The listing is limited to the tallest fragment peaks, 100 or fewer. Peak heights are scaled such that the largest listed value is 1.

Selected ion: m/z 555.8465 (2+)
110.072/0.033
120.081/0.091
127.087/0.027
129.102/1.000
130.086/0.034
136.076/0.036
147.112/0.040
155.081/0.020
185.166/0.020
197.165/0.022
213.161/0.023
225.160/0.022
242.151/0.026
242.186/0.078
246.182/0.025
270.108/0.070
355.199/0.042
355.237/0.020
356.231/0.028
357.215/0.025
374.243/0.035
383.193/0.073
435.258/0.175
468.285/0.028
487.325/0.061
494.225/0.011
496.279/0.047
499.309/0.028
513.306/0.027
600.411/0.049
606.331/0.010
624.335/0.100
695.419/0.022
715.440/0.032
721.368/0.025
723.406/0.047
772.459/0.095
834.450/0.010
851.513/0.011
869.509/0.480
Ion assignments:
y1+ +K	147.11
y2+ +V	246.18
y3+ +Q	374.24
y4+ +L	487.33
y5+ +I	600.41
y6+ +D	715.44
y7+ +G	772.46
y8+ +P	869.51
y8++	435.26
y9++ +K	499.31
b2+ +LK	242.19
y1-H2O+	129.10
y1-NH3+	130.09
y3-H2O+	356.23
y3-NH3+	357.22
y8-H2O+	851.51
b2-NH3+	225.16
int. PGD	270.11
int. ILQ	355.24
int. PGDI	383.19
int. PGDIL	496.28
int. PGDILQ	624.34
Proposed peptide: LKPGDILQVK
Match confidence: 99%
Molecular formula: C51H91N13O14 | Monoisotopic mass: 1109.6808 Da | Mass error: -2.2 ppm | Explained intensity: 83% | Bonds covered: 9 of 9 | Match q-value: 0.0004 | Protein match: NADH-cytochrome b5 reductase (A0A3Q7HB75) | Neutral mass: 1109.678 Da | Order not fixed by the main ion series: none

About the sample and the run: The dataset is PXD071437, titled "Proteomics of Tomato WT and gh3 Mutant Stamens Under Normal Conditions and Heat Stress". The sample derives from Solanum lycopersicum. Proteomes of tomato Micro-Tom wild type and gh3 mutant stamens are compared. Stamens from 10 mm buds were sampled under normal conditions and after 5 days of heat stress. The design tests genotype and heat effects. Sample conditions: strain: Micro-Tom; material: stamens from 10 mm floral buds. Peptides were generated by digestion with trypsin. Instrument = Q Exactive.